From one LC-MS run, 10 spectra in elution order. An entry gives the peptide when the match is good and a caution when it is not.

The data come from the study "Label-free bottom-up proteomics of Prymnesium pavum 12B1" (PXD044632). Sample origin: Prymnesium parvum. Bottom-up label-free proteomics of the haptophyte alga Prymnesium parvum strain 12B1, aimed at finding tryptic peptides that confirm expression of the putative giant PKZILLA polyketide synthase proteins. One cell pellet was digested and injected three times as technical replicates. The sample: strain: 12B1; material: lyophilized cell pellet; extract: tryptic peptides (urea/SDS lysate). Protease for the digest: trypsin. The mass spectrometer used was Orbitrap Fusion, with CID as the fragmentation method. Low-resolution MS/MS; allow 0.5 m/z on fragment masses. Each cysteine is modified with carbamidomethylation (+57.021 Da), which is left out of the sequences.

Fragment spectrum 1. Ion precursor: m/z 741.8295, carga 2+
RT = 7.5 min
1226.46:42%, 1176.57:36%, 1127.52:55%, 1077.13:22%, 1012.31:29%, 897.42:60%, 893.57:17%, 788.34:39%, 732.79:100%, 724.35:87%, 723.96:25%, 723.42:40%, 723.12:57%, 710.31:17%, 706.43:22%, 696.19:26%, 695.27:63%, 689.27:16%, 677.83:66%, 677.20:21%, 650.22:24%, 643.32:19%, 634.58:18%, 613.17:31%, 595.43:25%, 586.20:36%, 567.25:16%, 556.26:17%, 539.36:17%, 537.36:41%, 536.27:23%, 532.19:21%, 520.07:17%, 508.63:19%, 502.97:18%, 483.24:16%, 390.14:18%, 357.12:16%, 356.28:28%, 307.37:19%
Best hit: none found

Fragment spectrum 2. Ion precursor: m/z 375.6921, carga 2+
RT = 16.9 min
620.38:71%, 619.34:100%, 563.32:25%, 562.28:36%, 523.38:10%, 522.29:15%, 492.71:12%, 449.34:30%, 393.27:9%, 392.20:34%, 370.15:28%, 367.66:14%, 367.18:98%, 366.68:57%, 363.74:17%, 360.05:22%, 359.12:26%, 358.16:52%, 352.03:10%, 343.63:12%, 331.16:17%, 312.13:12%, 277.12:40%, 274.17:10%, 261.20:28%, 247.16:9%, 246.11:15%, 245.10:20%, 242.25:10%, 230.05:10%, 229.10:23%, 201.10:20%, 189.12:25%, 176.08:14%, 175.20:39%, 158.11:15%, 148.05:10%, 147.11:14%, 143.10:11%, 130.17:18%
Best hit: MGGISTGK (0.80) / another sequence or form (0.20)
Fragment assignments: 147.11 -> y1; 189.12 -> b2; 246.11 -> b3; 366.68 -> precursor-H2O 2+; 392.20 -> y4; 393.27 -> y4 M+1; 562.28 -> y6; 619.34 -> y7

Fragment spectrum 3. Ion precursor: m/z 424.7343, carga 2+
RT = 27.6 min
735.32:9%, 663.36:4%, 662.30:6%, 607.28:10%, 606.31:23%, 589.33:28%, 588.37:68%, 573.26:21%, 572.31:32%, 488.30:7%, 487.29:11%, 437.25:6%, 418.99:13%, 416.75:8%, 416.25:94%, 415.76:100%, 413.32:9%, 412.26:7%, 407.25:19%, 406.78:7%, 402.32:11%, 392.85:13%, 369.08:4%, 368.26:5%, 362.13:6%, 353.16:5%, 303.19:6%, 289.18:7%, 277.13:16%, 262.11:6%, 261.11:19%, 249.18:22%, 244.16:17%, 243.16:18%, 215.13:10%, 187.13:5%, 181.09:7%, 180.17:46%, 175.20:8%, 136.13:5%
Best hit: LM(+15.99)TALQR (0.95)
Precursor error: -5.3 ppm | Share of listed intensity explained: 39% | Backbone bonds with an ion: 5 of 6 | Residues whose order the peaks leave open: A4-L5
Fragment assignments: 175.20 -> y1; 243.16 -> b2-H2O; 261.11 -> b2; 303.19 -> y2; 362.13 -> b3; 368.26 -> y6 2+; 415.76 -> precursor-H2O 2+; 487.29 -> y4; 588.37 -> y5; 589.33 -> y5 M+1; 735.32 -> y6

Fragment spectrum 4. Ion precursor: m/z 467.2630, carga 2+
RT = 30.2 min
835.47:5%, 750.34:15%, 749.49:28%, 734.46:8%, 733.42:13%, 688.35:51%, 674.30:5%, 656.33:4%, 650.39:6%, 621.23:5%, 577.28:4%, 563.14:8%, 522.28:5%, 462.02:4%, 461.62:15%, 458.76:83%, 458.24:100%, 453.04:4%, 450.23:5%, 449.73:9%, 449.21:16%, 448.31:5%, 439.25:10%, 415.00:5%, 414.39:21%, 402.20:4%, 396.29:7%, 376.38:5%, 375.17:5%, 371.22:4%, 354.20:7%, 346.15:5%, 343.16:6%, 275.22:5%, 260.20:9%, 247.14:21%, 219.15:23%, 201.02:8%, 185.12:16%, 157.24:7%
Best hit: no confident match

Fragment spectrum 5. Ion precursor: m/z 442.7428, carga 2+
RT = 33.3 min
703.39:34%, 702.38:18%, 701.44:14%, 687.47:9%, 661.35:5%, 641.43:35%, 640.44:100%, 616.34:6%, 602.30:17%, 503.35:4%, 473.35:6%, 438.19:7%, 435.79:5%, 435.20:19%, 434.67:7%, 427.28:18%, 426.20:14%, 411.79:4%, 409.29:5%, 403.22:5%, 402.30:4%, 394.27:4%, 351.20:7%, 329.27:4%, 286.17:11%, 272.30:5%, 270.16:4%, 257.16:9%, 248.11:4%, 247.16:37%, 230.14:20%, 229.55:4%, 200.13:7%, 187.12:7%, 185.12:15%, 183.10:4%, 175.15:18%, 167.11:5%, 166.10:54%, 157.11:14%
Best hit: LALEADPR (0.45) / another sequence or form (0.55)
Fragment assignments: 157.11 -> a2 or y1-H2O; 175.15 -> y1; 185.12 -> b2; 270.16 -> a3; 272.30 -> y2; 409.29 -> b4-H2O; 427.28 -> b4

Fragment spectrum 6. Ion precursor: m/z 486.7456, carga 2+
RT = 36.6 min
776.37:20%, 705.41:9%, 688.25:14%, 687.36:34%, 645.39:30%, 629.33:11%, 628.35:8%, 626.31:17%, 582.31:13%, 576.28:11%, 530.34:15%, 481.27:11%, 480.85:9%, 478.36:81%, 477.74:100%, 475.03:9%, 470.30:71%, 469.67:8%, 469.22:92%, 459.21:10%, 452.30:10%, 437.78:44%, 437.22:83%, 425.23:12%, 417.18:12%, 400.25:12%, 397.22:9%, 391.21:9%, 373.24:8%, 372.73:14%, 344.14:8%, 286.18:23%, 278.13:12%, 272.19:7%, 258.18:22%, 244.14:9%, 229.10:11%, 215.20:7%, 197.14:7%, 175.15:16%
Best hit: VPAEWQSR (0.90)
Precursor error: -6.0 ppm | Share of listed intensity explained: 31% | Backbone bonds with an ion: 5 of 7 | Residues whose order the peaks leave open: W5-S7
Fragment assignments: 175.15 -> y1; 197.14 -> b2; 244.14 -> y2-H2O; 344.14 -> y5-H2O 2+; 373.24 -> y3-NH3; 397.22 -> b4; 437.22 -> y7 2+; 477.74 -> precursor-H2O 2+; 576.28 -> y4; 705.41 -> y5; 776.37 -> y6

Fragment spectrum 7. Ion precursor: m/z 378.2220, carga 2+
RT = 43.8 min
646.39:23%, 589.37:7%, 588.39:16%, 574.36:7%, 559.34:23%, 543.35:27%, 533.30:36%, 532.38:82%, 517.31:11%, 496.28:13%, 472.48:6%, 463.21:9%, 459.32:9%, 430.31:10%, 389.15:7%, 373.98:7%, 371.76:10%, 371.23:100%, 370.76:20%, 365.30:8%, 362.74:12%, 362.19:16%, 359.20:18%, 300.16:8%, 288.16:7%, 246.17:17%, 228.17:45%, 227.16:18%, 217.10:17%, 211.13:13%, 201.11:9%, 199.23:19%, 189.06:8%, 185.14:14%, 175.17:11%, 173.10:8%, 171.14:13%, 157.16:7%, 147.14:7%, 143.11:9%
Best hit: not identified

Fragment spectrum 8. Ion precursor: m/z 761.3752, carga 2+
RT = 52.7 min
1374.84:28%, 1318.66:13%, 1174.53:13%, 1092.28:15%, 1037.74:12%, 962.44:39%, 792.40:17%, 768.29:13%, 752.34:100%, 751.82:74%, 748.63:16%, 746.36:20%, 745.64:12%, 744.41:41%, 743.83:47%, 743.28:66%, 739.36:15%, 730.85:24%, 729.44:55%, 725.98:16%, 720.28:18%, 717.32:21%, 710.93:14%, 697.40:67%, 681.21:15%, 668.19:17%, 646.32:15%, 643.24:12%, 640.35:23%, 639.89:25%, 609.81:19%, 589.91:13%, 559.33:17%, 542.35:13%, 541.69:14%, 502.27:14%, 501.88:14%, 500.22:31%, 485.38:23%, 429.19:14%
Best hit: unknown

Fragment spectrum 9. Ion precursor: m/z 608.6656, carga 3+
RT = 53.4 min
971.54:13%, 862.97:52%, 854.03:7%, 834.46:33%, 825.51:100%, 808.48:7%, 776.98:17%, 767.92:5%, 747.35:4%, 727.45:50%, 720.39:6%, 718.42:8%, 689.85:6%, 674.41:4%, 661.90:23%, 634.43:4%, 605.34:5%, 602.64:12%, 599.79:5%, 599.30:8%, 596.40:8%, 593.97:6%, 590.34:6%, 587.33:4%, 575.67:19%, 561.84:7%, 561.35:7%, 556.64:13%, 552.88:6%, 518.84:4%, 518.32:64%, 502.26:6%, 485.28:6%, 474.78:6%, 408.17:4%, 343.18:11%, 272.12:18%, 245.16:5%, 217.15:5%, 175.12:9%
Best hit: none found

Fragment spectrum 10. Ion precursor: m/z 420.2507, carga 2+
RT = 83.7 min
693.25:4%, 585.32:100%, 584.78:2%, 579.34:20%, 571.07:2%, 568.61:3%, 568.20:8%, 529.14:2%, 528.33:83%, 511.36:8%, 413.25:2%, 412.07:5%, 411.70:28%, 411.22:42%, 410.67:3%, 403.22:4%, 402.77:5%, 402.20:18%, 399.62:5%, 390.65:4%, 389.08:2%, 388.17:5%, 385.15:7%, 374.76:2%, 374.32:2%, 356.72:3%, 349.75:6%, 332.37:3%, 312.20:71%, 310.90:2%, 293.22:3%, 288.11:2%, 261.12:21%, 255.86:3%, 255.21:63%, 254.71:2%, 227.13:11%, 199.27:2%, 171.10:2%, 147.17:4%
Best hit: unidentified